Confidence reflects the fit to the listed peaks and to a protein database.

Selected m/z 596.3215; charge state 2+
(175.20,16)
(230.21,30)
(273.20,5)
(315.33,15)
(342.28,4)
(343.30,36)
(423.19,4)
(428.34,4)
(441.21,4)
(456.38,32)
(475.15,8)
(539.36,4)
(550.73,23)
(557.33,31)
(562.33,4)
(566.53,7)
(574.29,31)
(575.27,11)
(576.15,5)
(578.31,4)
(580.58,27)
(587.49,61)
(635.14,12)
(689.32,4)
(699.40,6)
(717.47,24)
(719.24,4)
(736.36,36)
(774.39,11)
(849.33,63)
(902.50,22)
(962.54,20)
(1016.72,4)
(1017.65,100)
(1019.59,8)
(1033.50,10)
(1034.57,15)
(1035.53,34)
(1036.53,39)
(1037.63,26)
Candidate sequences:
  [TMT6plex]-LLTC[Carbamidomethyl]GQDR | secure, 99%
Elemental formula: C46[13C]4H87N14[15N]O16S
Monoisotopic mass: 1190.6280 Da
Matched intensity: 61%
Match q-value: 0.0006
From protein: Arp2/3 complex 41 kDa subunit (PAPYR_2099, A0ABQ8USK1)
Protein positions: 82-89
Protein's organism: Paratrimastix pyriformis
Neutral mass: 1190.628 Da
Order not fixed by the main ion series: none
Peak labels:
(175.20,16) y1
(230.21,30) unassigned
(273.20,5) y2-17
(315.33,15) a1
(342.28,4) unassigned
(343.30,36) b1
(423.19,4) unassigned
(428.34,4) a2
(441.21,4) unassigned
(456.38,32) b2
(475.15,8) y4
(539.36,4) b3-18
(550.73,23) unassigned
(557.33,31) b3
(562.33,4) unassigned
(566.53,7) unassigned
(574.29,31) unassigned
(575.27,11) unassigned
(576.15,5) unassigned
(578.31,4) unassigned
(580.58,27) unassigned
(587.49,61) prec-18^2
(635.14,12) y5
(689.32,4) unassigned
(699.40,6) b4-18
(717.47,24) b4
(719.24,4) y6-17
(736.36,36) y6
(774.39,11) b5
(849.33,63) y7
(902.50,22) b6
(962.54,20) unassigned
(1016.72,4) unassigned
(1017.65,100) b7
(1019.59,8) unassigned
(1033.50,10) unassigned
(1034.57,15) unassigned
(1035.53,34) unassigned
(1036.53,39) unassigned
(1037.63,26) unassigned

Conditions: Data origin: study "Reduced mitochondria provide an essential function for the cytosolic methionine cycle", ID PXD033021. Taxon: Paratrimastix pyriformis. Sample details: material: cells; tmt channels: differential centrifugation subcellular fractions (LOPIT). Proteolytic enzyme: trypsin. Acquired on Orbitrap Fusion with CID. Fragment tolerance: 0.5 m/z.